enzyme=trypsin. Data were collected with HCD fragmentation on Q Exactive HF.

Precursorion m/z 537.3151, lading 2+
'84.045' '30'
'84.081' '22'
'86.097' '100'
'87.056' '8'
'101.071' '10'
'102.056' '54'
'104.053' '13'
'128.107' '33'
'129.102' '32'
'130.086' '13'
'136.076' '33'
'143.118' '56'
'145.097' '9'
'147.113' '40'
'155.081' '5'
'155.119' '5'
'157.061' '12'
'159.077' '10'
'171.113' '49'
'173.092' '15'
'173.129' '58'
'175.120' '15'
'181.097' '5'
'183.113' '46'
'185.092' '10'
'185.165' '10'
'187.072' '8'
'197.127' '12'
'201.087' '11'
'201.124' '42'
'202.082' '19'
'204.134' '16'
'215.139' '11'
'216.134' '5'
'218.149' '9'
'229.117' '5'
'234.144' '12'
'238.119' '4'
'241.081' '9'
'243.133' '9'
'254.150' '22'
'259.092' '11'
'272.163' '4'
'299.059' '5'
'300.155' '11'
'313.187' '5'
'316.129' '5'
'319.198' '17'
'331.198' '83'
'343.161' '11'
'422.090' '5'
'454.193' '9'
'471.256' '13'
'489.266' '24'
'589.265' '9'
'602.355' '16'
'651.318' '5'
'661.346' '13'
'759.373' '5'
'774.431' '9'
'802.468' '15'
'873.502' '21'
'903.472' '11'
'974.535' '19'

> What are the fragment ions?
147.113 [y1], 234.144 [y2], 331.198 [y3], 489.266 [y5], 602.355 [y6], 802.468 [y8], 873.502 [y9], 201.124 [b2], 272.163 [b3], 129.102 [y1-H2O], 130.086 [y1-NH3], 216.134 [y2-H2O], 313.187 [y3-H2O], 471.256 [y5-H2O], 183.113 [b2-H2O], 254.150 [b3-H2O], 173.129 [a2], 143.118 [internal LG-CO], 145.097 [internal TA-CO], 155.081 [internal TA-H2O], 159.077 [internal AS], 171.113 [internal LG], 173.092 [internal TA], 185.092 [internal PS], 343.161 [internal GTPS], 84.081 [Imm-K-NH3], 86.097 [Imm-L/I]

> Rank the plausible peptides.
VTASLLGTPSK
Confidence: 99%
Other candidates: none in contention

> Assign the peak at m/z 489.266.
m/z 489.266 corresponds to y5, i.e. the last 5 residues (GTPSK), charge 1+.

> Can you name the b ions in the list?
b2 and b3.

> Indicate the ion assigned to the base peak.
m/z 86.097 is assigned as Imm-L/I, that is, the immonium ion of leucine or isoleucine.